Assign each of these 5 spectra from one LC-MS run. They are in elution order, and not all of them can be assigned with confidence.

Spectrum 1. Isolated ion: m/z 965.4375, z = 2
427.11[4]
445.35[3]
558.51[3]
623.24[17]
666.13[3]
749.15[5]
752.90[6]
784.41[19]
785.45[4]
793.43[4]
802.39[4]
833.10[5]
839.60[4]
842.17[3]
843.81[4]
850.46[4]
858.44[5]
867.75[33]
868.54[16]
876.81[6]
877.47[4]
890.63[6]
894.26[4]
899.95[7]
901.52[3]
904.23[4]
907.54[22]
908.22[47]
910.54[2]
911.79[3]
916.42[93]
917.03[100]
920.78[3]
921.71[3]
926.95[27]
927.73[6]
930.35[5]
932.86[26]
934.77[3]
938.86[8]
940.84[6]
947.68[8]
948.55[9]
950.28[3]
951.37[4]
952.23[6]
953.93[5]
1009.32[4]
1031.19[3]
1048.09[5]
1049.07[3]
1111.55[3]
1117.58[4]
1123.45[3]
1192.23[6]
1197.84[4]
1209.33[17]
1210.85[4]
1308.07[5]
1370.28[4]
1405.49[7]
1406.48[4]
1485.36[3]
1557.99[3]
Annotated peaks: 784.41 y7, 951.37 y8, 1209.33 y11, 1405.49 y13, 1485.36 b13, 910.54 y9-H3PO4, 1111.55 y11-H3PO4, 623.24 b6-H3PO4, 904.23 b8-H2O, 1048.09 b10-H3PO4, 916.42 prec-H3PO4^2, 785.45 y7 iso1, 1049.07 b10-H3PO4 iso1, 1406.48 y13 iso1
Proposed peptide: TQQS(+79.97)PVSNGS(+79.97)PELGIKK [0.90]; or T(+79.97)QQSPVSNGS(+79.97)PELGIKK [0.05]
The site of the modification is ambiguous.
Cleavages seen: 5 of 16
Observed mass: 1928.860 Da

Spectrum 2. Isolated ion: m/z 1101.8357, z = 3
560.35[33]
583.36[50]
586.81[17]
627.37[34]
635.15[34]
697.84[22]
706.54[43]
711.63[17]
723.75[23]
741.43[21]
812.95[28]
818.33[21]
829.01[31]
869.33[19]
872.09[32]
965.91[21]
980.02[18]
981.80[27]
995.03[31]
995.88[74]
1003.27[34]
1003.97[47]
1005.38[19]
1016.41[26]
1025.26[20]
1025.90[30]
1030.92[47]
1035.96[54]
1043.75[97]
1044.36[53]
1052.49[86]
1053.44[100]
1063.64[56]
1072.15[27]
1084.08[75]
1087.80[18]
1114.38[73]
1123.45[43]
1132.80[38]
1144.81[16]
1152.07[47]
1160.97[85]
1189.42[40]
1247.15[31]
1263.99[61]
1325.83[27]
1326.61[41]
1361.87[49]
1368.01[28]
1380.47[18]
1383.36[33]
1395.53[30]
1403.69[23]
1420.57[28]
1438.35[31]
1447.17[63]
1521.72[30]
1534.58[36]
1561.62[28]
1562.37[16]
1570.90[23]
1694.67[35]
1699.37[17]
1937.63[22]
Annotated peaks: 583.36 y12^2, 697.84 y15^2, 741.43 y16^2, 872.09 y19^2, 1053.44 y22^2, 1132.80 y24^2, 1160.97 y25^2, 1247.15 y27^2, 1325.83 y29^2, 1361.87 y30^2, 1561.62 b18, 1395.53 b31^2, 1144.81 b26-H2O^2, 965.91 y33-H3PO4^3 or y32^3
Proposed peptide: GGPVVATAASTAGGTS(+79.97)PVSSSSAASS(+79.97)PSSGRAPGAAK [0.35]; or GGPVVATAASTAGGTS(+79.97)PVSSSS(+79.97)AASSPSSGRAPGAAK [0.15]; or GGPVVATAASTAGGTS(+79.97)PVSSSSAASSPS(+79.97)SGRAPGAAK [0.10]; or GGPVVATAASTAGGTS(+79.97)PVSSSSAASSPSS(+79.97)GRAPGAAK [0.05]
The site of the modification is ambiguous.
Observed mass: 3302.485 Da

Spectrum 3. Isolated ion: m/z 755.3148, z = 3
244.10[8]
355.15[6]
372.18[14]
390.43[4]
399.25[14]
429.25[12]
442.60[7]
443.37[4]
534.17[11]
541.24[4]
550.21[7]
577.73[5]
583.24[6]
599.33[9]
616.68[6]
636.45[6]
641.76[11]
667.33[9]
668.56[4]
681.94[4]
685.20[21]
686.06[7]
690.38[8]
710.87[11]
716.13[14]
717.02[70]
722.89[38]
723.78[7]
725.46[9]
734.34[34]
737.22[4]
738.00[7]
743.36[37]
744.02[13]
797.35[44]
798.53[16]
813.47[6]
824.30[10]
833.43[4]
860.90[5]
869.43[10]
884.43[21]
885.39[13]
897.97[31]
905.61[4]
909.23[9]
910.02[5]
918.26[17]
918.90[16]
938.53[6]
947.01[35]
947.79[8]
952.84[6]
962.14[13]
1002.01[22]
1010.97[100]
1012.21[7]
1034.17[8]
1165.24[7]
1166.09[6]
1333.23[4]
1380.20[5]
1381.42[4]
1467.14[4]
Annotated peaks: 244.10 y2, 372.18 y3, 429.25 y4, 599.33 y6, 797.35 y8, 399.25 y8^2, 884.43 y9, 550.21 y11^2, 1034.17 b8, 1165.24 b9, 583.24 b9^2, 734.34 b12^2, 833.43 b14^2, 918.26 b16^2, 947.01 b17^2, 1010.97 b18^2, 355.15 y3-NH3, 541.24 y11-H2O^2, 534.17 b9-H3PO4^2, 577.73 b10-H3PO4^2, 641.76 b11-H3PO4^2, 685.20 b12-H3PO4^2, 725.46 b12-H2O^2, 824.30 b14-H2O^2, 869.43 b16-H3PO4^2, 909.23 b16-H2O^2, 897.97 b17-H3PO4^2, 962.14 b18-H3PO4^2, 1002.01 b18-H2O^2, 722.89 prec-H3PO4^3, 798.53 y8 iso1, 885.39 y9 iso1, 1166.09 b9 iso1
Proposed peptide: RLS(+79.97)GDS(+79.97)EEMSQSPTGLGQPK [0.98]
Cleavages seen: 8 of 19
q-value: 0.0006
Observed mass: 2262.923 Da

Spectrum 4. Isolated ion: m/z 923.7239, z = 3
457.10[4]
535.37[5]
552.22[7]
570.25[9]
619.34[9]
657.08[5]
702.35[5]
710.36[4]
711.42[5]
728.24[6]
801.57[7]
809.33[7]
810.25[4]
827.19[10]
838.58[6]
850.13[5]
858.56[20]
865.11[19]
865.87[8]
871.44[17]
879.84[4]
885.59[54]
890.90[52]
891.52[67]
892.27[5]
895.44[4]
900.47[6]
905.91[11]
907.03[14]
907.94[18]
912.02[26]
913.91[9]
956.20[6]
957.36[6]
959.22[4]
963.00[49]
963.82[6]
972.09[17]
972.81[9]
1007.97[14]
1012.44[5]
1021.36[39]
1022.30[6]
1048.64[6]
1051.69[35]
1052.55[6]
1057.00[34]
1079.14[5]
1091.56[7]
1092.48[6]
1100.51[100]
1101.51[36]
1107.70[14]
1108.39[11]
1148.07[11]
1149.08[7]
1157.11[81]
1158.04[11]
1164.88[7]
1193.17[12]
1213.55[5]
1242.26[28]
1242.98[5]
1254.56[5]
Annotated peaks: 619.34 y5, 702.35 y12^2, 972.09 y16^2, 1021.36 y17^2, 1057.00 y18^2, 1100.51 y19^2, 1157.11 y20^2, 1213.55 y21^2, 1242.26 y22^2, 871.44 y23^3, 457.10 b5, 912.02 b17^2, 1254.56 b23^2, 858.56 y15-H3PO4^2, 1007.97 y18-H3PO4^2, 1051.69 y19-H3PO4^2, 1148.07 y20-H2O^2, 1193.17 y22-H3PO4^2, 710.36 b8-H2O, 711.42 b8-NH3, 570.25 b6 or b12-H3PO4^2, 963.00 b19-H3PO4^2 or y16-H2O^2, 891.52 prec-H3PO4^3
Proposed peptide: ASQGLISAVENS(+79.97)ESDSS(+79.97)EAKEEVSR [0.25]; or ASQGLISAVENS(+79.97)ESDS(+79.97)SEAKEEVSR [0.25]; or ASQGLISAVENS(+79.97)ES(+79.97)DSSEAKEEVSR [0.25]; or ASQGLISAVENSESDS(+79.97)S(+79.97)EAKEEVSR [0.05]
The site of the modification is ambiguous.
Observed mass: 2768.150 Da

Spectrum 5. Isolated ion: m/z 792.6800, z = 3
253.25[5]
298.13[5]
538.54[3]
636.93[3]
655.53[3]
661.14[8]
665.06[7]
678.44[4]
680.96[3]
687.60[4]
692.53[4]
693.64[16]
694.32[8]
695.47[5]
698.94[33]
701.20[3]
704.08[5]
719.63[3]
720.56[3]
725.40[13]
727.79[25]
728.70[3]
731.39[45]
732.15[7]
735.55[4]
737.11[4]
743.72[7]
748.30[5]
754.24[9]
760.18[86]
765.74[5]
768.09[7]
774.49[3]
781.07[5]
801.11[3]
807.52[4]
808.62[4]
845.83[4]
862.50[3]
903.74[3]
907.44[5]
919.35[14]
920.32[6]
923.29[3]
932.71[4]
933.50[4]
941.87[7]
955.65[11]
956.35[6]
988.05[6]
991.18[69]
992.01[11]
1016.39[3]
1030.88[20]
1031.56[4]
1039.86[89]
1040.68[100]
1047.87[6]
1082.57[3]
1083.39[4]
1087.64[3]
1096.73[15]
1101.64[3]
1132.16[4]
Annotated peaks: 678.44 y5, 807.52 y6, 955.65 y16^2, 1039.86 y18^2, 693.64 y18^3, 1096.73 y19^2, 731.39 y19^3, 1132.16 y20^2, 298.13 b3, 727.79 b14^2, 988.05 b18^2, 1030.88 y18-H2O^2, 698.94 y19-H3PO4^3, 725.40 y19-H2O^3, 991.18 y17^2 or y18-H3PO4^2, 760.18 prec-H3PO4^3
Proposed peptide: IALPAPRGSGT(+79.97)AS(+79.97)DDEFENLR [0.60]; or IALPAPRGS(+79.97)GTAS(+79.97)DDEFENLR [0.30]; or IALPAPRGS(+79.97)GT(+79.97)ASDDEFENLR [0.10]
The site of the modification is ambiguous.
Observed mass: 2375.018 Da

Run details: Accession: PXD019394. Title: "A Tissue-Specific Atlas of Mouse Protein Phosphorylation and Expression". Taxon: Mus musculus. Part of a tissue atlas of mouse protein expression and phosphorylation across nine tissues. These runs hold brain protein expression profiled by GeLC-MS, with 12 gel slices, and testis phosphoproteome profiled by SCX fractionation and IMAC enrichment, with 12 fractions each injected twice. Experimental condition: run type: fraction series; material: testis; extract: phosphopeptides, SCX-IMAC enrichment; fraction: 5. Protease: trypsin. Mass spectrometer LTQ Orbitrap, fragmentation CID. Fragment m/z values are accurate only to about 0.5.